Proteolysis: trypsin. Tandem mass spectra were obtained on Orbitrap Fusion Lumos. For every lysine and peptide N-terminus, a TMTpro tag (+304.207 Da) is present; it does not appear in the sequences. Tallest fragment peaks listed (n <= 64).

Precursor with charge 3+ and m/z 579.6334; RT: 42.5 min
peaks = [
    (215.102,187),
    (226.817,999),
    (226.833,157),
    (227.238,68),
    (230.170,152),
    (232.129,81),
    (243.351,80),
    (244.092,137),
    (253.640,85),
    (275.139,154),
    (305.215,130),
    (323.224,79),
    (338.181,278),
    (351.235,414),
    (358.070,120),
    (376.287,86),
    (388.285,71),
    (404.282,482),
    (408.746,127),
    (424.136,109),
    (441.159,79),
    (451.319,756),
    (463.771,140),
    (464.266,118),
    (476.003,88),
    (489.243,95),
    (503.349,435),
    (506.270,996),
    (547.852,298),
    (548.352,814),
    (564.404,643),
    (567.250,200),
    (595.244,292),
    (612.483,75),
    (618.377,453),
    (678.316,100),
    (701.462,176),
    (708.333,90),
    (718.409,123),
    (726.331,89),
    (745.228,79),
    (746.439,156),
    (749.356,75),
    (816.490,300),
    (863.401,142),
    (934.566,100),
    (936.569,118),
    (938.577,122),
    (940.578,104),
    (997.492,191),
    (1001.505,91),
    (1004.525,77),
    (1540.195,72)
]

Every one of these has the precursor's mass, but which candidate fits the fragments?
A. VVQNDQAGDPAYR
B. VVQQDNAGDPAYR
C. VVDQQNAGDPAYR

VVDQQNAGDPAYR, candidate C.

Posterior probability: 99%
Peaks accounted for:
* 244.092 = internal-AGD
* 253.640 = y4 2+
* 305.215 = whole tag
* 338.181 = y2
* 376.287 = a1
* 404.282 = b1
* 489.243 = y4-NH3
* 503.349 = b2
* 506.270 = y4
* 618.377 = b3
* 678.316 = y6
* 746.439 = b4
* 749.356 = y7
* 863.401 = y8